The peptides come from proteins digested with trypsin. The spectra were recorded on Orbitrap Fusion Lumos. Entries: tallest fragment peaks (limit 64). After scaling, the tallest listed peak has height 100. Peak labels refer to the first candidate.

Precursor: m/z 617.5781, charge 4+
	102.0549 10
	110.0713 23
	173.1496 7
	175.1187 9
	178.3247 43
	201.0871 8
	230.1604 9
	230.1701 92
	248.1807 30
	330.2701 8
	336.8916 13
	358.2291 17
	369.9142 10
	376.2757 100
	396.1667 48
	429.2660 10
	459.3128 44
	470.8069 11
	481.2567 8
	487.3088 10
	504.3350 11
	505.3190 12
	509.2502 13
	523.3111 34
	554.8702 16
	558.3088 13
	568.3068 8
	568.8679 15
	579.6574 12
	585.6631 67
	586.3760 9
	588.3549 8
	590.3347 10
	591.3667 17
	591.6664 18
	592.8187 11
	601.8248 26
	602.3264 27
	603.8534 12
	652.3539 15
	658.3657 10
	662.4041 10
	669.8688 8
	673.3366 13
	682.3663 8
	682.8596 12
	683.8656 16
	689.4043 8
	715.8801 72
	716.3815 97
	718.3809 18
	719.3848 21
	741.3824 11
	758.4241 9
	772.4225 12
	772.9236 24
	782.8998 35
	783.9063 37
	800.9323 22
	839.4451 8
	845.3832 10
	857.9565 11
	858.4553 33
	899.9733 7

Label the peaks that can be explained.
376.28 y1, 523.31 y2, 652.35 y3, 358.23 b2, 429.27 b3, 558.31 b4, 673.34 b5, 845.38 b7, 601.82 b8(2+), 658.37 b9(2+), 715.88 b10(2+), 772.42 b11(2+), 800.93 b12(2+), 857.96 b13(2+), 459.31 y2-CH4SO, 588.35 y3-CH4SO, 689.40 y4-CH4SO, 592.82 b8-H2O(2+), 899.97 b14-NH3(2+), 586.38 int(DK[TMT6plex]L), 102.05 E immonium, 230.17 intact tag, 602.33 b8(2+) M+1, 716.38 b10(2+) M+1

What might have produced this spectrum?
[TMT6plex]-GAAEDGDK[TMT6plex]LDIGNTEM[Oxidation]K[TMT6plex]
Confidence in the match: 0.99